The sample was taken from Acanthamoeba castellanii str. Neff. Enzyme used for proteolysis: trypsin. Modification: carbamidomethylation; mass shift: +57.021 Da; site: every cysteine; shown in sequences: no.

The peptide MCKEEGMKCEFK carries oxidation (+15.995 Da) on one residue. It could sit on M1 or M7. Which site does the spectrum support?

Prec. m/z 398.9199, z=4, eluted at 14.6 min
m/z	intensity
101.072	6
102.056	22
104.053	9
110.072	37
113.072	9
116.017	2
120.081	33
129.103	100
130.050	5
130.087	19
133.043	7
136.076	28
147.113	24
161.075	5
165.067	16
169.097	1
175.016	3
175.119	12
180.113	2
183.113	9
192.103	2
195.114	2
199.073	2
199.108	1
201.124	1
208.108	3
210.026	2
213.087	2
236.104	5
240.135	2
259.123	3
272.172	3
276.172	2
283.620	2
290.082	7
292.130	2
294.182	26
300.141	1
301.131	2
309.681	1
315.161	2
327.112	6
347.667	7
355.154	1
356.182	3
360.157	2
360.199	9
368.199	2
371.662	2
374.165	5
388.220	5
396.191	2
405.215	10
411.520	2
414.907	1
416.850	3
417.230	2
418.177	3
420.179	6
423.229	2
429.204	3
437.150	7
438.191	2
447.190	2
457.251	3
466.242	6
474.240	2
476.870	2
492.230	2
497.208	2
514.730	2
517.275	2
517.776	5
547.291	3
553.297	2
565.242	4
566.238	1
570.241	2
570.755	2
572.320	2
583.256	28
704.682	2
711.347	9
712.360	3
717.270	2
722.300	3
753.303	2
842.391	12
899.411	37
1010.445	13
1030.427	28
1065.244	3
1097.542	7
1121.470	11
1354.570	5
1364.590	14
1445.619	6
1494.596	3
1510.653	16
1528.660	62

It is on M1, making the peptide M[Oxidation]CKEEGMKCEFK. With the modification on M1 there is a fit to y6 at 842.391, y7 at 899.411 and y11 at 1445.619; with it on M7 there is not.

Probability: 99%
Annotation: 102.056 -> imm. E, 104.053 -> imm. M, 120.081 -> imm. F, 129.103 -> y1-H2O, 130.087 -> y1-NH3, 133.043 -> imm. C(cam), 147.113 -> y1, 276.172 -> y2-H2O, 283.620 -> y4-NH3 2+, 292.130 -> y4 2+, 294.182 -> y2, 347.667 -> y5-NH3 2+, 356.182 -> y5 2+, 405.215 -> y3-H2O, 418.177 -> internal CKE, 423.229 -> y3, 429.204 -> y10 3+, 437.150 -> internal CEF, 514.730 -> y8 2+, 565.242 -> y4-H2O, 566.238 -> y4-NH3, 570.241 -> y9-H2O 2+, 583.256 -> y4, 711.347 -> y5, 842.391 -> y6, 899.411 -> y7, 1010.445 -> y8-H2O, 1445.619 -> y11